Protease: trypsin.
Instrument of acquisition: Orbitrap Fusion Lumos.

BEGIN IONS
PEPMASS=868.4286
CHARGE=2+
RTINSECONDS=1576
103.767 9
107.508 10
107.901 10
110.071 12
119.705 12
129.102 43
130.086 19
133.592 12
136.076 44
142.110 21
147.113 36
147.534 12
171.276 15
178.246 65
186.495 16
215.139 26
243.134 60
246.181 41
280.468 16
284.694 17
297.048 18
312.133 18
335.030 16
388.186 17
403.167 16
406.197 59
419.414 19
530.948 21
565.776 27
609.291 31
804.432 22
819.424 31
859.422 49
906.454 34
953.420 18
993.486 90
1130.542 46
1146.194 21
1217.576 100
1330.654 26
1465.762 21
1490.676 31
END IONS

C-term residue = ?
Lysine, symbol K.

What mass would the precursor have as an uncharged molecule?
The calculation (m/z − 1.00728) × 2 returns 1734.843 Da.

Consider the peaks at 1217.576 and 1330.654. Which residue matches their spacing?
That is a gap of 113.078, so it matches leucine or isoleucine (L/I) (residue mass 113.084).

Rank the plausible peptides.
ELYISHSSGSVNTDVK
Probability correct: 99%
Runners-up: none close

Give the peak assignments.
H immonium at 110.071 | y1-H2O at 129.102 | y1-NH3 at 130.086 | Y immonium at 136.076 | y1 at 147.113 | a2 at 215.139 | b2 at 243.134 | y2 at 246.181 | internal SHS at 312.133 | b3-H2O at 388.186 | b3 at 406.197 | y11^2 at 565.776 | y12^2 at 609.291 | y8 at 819.424 | p-H2O^2 at 859.422 | y9 at 906.454 | y10 at 993.486 | y11 at 1130.542 | y12 at 1217.576 | y13 at 1330.654 | b14 at 1490.676

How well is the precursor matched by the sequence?
Since the calculated m/z is 868.4285, the error works out to +0.1 ppm.